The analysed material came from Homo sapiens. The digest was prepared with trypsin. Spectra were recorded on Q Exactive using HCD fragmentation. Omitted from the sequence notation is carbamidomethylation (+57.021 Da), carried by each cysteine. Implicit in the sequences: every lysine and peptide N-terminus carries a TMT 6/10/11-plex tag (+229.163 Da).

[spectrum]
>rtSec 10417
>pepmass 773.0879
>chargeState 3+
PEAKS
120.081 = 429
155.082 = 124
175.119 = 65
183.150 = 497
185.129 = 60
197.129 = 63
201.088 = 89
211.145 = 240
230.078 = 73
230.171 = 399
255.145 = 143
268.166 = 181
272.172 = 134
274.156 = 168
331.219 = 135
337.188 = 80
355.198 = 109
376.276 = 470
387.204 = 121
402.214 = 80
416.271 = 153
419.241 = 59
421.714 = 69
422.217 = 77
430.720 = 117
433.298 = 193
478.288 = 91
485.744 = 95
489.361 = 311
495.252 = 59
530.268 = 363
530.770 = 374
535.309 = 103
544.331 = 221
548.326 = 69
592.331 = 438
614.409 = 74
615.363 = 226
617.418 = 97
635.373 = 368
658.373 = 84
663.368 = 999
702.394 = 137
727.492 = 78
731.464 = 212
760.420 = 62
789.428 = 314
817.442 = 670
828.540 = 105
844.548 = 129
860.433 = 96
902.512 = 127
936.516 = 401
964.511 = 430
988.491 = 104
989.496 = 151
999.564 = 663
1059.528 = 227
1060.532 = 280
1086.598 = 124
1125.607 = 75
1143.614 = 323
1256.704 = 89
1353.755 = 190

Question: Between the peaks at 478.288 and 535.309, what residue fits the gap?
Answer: The gap is 57.021, which matches glycine (G), residue mass 57.021.

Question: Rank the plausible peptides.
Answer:
#1 TFGGAPGFPLGSPLSSPVFPR 0.99

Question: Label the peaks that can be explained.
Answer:
mz,ion
120.081,immonium F
155.082,internal PG
175.119,y1
183.150,internal PL-CO
197.129,internal PV
211.145,internal PL
230.171,tag ion
255.145,y2-NH3
268.166,internal PLG
272.172,y2
331.219,b1
355.198,internal PLGS
402.214,y3-NH3
419.241,y3
478.288,b2
535.309,b3
592.331,b4
615.363,y5
635.373,a5
663.368,b5
702.394,y6
760.420,b6
789.428,y7
817.442,b7
902.512,y8
936.516,a8
964.511,b8
999.564,y9
1086.598,y10
1125.607,y11-H2O
1143.614,y11
1256.704,y12
1353.755,y13

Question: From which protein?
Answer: Desmin (DES, P17661), residues 17 to 37.

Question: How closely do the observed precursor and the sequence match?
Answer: Compared with the calculated m/z (773.0896), the error amounts to -2.2 ppm.

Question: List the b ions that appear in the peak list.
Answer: b1, b2, b3, b4, b5, b6, b7 and b8.